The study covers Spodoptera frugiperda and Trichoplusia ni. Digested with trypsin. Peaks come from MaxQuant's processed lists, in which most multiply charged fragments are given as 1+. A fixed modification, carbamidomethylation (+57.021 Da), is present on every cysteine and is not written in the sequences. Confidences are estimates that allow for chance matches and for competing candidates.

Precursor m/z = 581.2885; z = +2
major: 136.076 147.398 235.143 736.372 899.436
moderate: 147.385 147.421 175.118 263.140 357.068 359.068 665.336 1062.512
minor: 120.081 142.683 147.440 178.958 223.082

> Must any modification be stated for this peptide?
No reportable modification.

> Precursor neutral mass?
Result 1160.562 Da; calc: (m/z − 1.00728) × 2.

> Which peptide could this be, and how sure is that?
VYYASQFQR
P(correct): 99%

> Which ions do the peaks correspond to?
175.118  y1
665.336  y5
736.372  y6
899.436  y7
1062.512  y8
263.140  b2
235.143  a2
120.081  imm F
136.076  imm Y

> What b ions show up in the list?
b2.